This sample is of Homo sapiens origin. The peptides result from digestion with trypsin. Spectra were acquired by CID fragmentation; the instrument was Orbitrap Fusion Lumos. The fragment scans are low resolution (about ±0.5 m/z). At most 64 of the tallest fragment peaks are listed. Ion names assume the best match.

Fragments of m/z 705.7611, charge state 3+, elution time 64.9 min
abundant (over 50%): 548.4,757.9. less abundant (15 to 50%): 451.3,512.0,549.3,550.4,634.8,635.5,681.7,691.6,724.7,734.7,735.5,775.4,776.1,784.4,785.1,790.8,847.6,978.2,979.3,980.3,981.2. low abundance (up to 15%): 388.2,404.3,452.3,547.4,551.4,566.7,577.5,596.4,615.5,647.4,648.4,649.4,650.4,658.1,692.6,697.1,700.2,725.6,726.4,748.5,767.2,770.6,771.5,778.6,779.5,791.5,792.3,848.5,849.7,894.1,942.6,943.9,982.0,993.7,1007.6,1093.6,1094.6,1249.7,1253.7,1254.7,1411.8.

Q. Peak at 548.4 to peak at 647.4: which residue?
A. The separation is 99.0, consistent with valine (V) at residue mass 99.1.

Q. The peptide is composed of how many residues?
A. 11 residues in total.

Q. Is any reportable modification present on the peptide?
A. Yes. Modification(s): a TMTpro tag on the N-terminus, a TMTpro tag on K2 and a TMTpro tag on K11.

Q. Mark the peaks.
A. 451.3 y1 | 548.4 y2 | 647.4 y3 | 847.6 y5 | 1093.6 y7 | 547.4 y7^2 | 849.7 y10^2 | 512.0 b4^2 | 577.5 b5^2 | 634.8 b6^2 | 691.6 b7^2 | 784.4 b9^2 | 734.7 b8^2 or y4 | 452.3 y1 13C | 549.3 y2 13C | 848.5 y5 13C | 1094.6 y7 13C

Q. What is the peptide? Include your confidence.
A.
1) [TMTpro]-IK[TMTpro]GDMDISVPK[TMTpro] - 99%